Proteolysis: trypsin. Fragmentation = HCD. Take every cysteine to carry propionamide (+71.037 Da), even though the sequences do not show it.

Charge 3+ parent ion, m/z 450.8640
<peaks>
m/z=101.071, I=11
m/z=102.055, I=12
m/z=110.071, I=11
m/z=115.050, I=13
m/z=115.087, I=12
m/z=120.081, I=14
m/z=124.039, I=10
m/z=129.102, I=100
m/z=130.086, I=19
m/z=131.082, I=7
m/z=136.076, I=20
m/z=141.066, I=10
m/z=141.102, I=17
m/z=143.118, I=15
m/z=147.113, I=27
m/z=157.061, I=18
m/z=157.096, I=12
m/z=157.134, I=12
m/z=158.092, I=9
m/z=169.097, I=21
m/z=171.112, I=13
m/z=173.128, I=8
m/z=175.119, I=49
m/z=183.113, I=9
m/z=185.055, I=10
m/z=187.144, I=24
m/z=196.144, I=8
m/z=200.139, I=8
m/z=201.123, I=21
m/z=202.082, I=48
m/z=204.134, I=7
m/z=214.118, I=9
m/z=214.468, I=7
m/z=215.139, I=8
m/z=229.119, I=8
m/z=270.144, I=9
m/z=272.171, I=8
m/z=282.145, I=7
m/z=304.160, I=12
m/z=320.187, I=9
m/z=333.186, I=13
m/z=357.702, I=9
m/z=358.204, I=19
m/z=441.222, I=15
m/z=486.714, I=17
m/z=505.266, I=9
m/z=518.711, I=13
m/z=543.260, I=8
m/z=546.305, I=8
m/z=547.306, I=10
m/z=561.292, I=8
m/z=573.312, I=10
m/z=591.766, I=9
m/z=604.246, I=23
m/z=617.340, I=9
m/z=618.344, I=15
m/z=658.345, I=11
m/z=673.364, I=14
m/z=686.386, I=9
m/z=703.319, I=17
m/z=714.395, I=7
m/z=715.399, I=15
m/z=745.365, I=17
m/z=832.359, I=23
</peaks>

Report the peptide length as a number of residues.
A total of 11 residues.

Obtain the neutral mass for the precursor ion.
By the relation M = (m/z − 1.00728) × 3, M is 1349.570 Da.

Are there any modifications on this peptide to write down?
Yes. Modification list: oxidation on M5 and dioxidation on M8.

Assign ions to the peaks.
{"E immonium": 102.055, "H immonium": 110.071, "y1-NH3": 158.092, "y1": 175.119, "b2-NH3": 185.055, "b2": 202.082, "y2": 304.160, "y3": 441.222, "y8-CH4SO++": 486.714, "y8++": 518.711, "y4": 604.246, "y5": 703.319, "y6": 832.359}

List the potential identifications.
SNLGM(ox)EVM(diox)HER (highly likely, 90%)

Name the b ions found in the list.
b2.

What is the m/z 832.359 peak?
mz=832.359; ion=y6; description=the last 6 residues (EVMHER), charge 1+

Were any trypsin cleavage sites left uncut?
It has none.

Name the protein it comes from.
Photosystem II protein D1 (psbA, G9FI60, Phaeocystis antarctica), residues 324 to 334 (shared; other genes: 1).